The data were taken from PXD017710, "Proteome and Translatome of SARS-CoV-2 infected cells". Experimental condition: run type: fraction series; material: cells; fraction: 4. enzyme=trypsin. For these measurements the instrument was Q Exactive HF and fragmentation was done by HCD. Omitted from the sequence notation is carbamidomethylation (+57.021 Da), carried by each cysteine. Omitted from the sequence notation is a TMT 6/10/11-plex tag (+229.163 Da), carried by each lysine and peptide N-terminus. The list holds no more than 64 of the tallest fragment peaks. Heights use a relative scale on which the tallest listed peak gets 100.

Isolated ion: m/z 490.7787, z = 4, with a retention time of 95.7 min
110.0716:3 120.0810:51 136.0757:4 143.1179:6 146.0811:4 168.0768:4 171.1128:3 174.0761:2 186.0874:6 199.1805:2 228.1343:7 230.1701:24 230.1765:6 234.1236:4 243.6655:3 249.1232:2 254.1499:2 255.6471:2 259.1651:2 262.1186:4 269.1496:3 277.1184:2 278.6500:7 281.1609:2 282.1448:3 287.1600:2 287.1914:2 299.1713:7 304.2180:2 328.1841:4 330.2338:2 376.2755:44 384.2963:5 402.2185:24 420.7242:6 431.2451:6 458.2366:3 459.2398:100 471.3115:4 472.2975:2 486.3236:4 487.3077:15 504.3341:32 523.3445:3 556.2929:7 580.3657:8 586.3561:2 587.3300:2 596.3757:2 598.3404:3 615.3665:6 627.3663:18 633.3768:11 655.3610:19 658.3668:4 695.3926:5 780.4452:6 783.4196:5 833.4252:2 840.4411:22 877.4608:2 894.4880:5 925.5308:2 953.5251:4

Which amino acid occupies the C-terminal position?
That is lysine (K).

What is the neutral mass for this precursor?
M = (m/z − 1.00728) × 4 = 1959.086 Da.

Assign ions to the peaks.
376.2755: y1 +K
504.3341: y2 +Q
633.3768: y3 +E
780.4452: y4 +F
894.4880: y5 +N
287.1914: b1 +G
402.2185: b2 +D
459.2398: b3 +G
556.2929: b4 +P
655.3610: b5 +V
783.4196: b6 +Q
840.4411: b7 +G
953.5251: b8 +I
486.3236: y2-H2O
487.3077: y2-NH3
615.3665: y3-H2O
877.4608: y5-NH3
431.2451: a3
627.3663: a5
925.5308: a8
143.1179: internal GI-CO
171.1128: internal GI
186.0874: internal QG
228.1343: internal VQ
234.1236: internal NF-CO
249.1232: internal FE-CO
254.1499: internal GPV
262.1186: internal NF
277.1184: internal FE
299.1713: internal QGI
120.0810: imm(F)
230.1701: cleaved tag

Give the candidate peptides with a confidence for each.
GDGPVQGIINFEQK (99%)

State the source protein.
Superoxide dismutase [Cu-Zn] (SOD1, P00441), residues 11 to 24.

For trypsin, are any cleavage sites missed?
There are none.